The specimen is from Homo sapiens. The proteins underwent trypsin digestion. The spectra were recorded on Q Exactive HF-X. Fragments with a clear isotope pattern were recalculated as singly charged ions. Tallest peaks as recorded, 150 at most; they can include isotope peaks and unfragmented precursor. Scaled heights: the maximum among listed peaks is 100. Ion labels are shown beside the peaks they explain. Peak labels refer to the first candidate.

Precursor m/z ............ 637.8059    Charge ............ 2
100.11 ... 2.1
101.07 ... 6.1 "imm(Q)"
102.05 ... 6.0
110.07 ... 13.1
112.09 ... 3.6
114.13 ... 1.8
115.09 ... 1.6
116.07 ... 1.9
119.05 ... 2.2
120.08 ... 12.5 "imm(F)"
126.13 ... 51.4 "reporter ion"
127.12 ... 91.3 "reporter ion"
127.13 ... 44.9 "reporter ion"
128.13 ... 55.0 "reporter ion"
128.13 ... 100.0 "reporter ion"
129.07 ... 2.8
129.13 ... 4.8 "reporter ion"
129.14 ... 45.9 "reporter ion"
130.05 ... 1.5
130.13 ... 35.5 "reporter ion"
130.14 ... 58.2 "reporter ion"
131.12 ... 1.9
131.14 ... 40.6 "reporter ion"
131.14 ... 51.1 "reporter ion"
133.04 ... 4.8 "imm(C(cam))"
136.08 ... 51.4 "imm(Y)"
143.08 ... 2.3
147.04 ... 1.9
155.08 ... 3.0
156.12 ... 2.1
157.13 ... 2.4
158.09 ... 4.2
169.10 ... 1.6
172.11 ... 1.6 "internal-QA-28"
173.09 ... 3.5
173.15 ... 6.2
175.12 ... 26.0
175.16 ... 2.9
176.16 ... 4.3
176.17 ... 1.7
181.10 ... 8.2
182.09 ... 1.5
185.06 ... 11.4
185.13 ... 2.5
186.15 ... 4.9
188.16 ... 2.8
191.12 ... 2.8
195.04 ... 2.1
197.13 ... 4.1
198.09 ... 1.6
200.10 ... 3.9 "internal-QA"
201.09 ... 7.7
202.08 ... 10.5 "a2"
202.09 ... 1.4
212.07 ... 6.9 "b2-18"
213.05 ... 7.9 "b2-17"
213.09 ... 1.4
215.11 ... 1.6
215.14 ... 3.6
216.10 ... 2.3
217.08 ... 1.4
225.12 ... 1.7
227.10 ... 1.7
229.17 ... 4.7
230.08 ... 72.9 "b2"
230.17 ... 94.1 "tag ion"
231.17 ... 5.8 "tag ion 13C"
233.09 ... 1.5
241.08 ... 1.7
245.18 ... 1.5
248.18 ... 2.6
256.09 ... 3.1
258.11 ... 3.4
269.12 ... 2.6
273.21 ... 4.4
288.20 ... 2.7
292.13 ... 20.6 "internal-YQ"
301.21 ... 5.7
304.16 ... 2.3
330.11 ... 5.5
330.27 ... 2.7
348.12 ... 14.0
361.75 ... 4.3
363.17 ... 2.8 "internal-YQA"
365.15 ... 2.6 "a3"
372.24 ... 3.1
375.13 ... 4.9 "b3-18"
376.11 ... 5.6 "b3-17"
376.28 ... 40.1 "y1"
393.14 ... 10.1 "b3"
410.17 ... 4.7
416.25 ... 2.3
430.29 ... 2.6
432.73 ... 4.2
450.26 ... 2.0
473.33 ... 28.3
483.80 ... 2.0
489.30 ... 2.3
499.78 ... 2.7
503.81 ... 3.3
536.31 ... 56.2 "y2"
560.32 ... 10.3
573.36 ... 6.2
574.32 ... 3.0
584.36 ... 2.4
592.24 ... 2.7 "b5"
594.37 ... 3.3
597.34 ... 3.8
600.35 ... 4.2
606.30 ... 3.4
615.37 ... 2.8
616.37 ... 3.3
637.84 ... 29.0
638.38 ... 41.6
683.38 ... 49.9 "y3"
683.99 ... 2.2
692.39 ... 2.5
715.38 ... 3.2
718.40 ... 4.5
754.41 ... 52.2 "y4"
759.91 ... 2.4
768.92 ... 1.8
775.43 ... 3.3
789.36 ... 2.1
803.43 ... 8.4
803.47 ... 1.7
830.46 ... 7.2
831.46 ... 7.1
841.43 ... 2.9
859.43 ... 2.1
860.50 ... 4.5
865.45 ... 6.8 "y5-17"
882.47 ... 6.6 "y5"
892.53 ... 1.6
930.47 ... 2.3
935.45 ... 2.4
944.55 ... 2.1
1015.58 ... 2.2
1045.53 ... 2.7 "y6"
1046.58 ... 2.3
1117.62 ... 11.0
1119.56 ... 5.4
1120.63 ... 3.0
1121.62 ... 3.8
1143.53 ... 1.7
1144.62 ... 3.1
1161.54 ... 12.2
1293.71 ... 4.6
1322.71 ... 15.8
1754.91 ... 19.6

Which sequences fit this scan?
1. DNYQAFC[Carbamidomethyl]K[TMT6plex] (99%)